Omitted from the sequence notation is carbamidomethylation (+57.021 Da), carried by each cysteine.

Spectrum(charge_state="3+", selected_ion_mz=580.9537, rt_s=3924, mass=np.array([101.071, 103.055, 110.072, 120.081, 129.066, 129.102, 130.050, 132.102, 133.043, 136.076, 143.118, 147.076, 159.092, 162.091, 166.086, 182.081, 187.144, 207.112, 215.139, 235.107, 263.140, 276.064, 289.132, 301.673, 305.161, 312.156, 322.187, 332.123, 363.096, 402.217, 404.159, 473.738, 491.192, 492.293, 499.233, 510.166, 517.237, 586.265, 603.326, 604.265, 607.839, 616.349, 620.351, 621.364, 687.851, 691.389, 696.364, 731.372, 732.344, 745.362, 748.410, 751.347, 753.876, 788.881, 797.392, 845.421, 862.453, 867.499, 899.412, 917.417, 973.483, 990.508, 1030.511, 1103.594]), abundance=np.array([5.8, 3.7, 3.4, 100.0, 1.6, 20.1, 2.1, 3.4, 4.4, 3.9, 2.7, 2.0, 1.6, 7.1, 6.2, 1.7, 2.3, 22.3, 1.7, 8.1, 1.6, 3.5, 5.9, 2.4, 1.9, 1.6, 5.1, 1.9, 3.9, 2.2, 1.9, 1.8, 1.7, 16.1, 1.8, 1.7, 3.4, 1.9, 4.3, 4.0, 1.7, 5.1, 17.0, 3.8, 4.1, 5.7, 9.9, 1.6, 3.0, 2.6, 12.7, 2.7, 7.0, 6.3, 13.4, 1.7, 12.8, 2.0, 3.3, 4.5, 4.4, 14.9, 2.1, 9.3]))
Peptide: FSDCKIQNGAQGIRF
Confidence in the match: 99%
Not ruled out: none close
Precursor mass error: -1.2 ppm; Intensity explained: 78%; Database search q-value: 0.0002
Annotation:
mz,ion
101.071,imm(Q)
120.081,imm(F)
129.066,internal GA
133.043,imm(C(cam))
166.086,y1
207.112,a2
235.107,b2
276.064,internal DC
289.132,internal CK
305.161,y2-NH3
322.187,y2
332.123,b3-H2O
363.096,internal SDC
402.217,internal CKI
404.159,internal DCK
491.192,internal SDCK
492.293,y4
510.166,b4
603.326,y5-NH3
607.839,y11-NH3 2+
616.349,y11 2+
620.351,y5
687.851,y12-NH3 2+
691.389,y6
696.364,y12 2+
745.362,y13-NH3 2+
748.410,y7
751.347,b6
753.876,y13 2+
788.881,y14-NH3 2+
797.392,y14 2+
845.421,y8-NH3
862.453,y8
973.483,y9-NH3
990.508,y9
1103.594,y10

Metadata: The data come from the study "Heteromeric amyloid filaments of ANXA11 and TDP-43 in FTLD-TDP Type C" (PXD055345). The sample analysed here came from Homo sapiens. Sample conditions: material: prefrontal cortex, sarkosyl-insoluble filament extract; clinical group: FTLD-TDP type C; extract: sarkosyl-insoluble, chymotrypsin digest; fraction: 2. Proteins were cut into peptides with chymotrypsin. These are HCD spectra acquired on Q Exactive Plus.